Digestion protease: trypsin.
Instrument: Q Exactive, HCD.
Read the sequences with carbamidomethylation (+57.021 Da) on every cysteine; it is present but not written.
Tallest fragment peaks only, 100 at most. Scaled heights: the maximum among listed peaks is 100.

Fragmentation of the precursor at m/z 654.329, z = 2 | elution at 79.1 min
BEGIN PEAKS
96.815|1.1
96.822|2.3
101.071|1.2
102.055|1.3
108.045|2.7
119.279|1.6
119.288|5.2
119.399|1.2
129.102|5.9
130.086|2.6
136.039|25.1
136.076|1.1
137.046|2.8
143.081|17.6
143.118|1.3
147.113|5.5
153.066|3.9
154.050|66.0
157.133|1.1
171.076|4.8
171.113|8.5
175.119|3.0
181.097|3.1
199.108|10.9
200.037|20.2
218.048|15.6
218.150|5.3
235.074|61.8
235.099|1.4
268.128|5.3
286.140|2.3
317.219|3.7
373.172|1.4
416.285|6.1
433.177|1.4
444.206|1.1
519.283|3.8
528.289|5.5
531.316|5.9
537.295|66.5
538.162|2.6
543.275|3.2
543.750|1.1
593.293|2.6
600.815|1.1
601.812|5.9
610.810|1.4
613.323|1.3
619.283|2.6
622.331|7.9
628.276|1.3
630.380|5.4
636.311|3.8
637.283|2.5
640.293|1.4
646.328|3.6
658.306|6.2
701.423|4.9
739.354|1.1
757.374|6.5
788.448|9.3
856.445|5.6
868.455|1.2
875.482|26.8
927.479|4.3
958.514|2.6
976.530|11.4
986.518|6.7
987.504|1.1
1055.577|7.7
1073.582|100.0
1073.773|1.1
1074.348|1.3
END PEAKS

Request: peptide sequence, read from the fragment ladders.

With m/z 654.329 and charge 2+, the precursor has a neutral mass of 1306.643 Da.

y ions in order from the C-terminus, measured from water plus a proton (19.018):
y1 147.113: +128.095 = K
y2 218.150: +71.037 = A
y3 317.219: +99.069 = V
y4 416.285: +99.066 = V
y5 531.316: +115.031 = D
y6 630.380: +99.064 = V
y7 701.423: +71.043 = A
y8 788.448: +87.025 = S
y9 875.482: +87.034 = S
y10 976.530: +101.048 = T
y11 1073.582: +97.052 = P
Remainder from the last y ion to MH+: 234.07 = a gap, perhaps M(+15.99) + S

b series from the N-terminal end, starting value H+ (1.007):
b2 235.074: +234.067 = a gap, perhaps M(+15.99) + S
b4 433.177: +198.103 = a gap, perhaps P + T

From these steps alone: [gap 234.067]PTSSAVDVVAK.

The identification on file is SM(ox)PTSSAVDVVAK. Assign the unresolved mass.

234.067 = SM(ox) (calculated 234.067)
The peptide's calculated mass is 1306.644 Da.

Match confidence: 99%
Ions assigned:
m/z 129.102: y1-H2O
m/z 130.086: y1-NH3
m/z 143.118: internal-AV-CO
m/z 147.113: y1
m/z 171.076: b2-CH4SO
m/z 171.113: internal-AV
m/z 181.097: internal-PT-H2O
m/z 199.108: internal-PT
m/z 218.150: y2
m/z 235.074: b2
m/z 268.128: b3-CH4SO
m/z 286.140: internal-PTS
m/z 317.219: y3
m/z 373.172: internal-PTSS
m/z 416.285: y4
m/z 433.177: b4
m/z 444.206: internal-PTSSA
m/z 528.289: y11-H2O++
m/z 531.316: y5
m/z 537.295: y11++
m/z 543.275: internal-PTSSAV
m/z 601.812: y12-H2O++
m/z 610.810: y12++
m/z 622.331: p-CH4SO++
m/z 630.380: y6
m/z 701.423: y7
m/z 788.448: y8
m/z 875.482: y9
m/z 958.514: y10-H2O
m/z 976.530: y10
m/z 1055.577: y11-H2O
m/z 1073.582: y11